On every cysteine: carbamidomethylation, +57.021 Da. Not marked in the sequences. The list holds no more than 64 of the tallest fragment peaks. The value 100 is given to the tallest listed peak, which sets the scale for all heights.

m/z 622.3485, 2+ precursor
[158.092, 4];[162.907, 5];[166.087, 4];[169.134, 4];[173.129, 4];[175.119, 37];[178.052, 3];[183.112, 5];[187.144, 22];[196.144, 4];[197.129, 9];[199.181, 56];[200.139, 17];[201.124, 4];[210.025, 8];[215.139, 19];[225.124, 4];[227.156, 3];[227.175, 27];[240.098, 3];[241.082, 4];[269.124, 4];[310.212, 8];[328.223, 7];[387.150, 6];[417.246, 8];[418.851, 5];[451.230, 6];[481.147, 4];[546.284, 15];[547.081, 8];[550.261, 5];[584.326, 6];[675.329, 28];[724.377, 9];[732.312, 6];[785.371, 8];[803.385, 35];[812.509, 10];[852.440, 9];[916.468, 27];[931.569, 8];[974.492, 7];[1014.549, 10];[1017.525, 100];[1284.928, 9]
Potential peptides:
* IITLQEELER - 0.99
PTMs: none | Chemical formula: C54H94N14O19 | Precursor mass error: +0.4 ppm | Cleavages seen: 7 of 9 | Observed mass: 1242.682 Da | Order taken from the database: L8-E9
Peaks accounted for: {"y8+": 1017.525, "a2+": 199.181, "y1+": 175.119, "y6+": 803.385, "y5+": 675.329, "y7+": 916.468, "b2+": 227.175, "internal IT-CO": 187.144, "internal IT": 215.139, "y4+": 546.284, "internal IT-H2O": 197.129, "y6-H2O+": 785.371, "y3+": 417.246, "b3-H2O+": 310.212, "b3+": 328.223, "internal QEE": 387.150, "y1-NH3+": 158.092}

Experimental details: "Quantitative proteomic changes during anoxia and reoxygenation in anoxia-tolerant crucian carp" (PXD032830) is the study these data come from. Protease: trypsin. Data acquired on Q Exactive.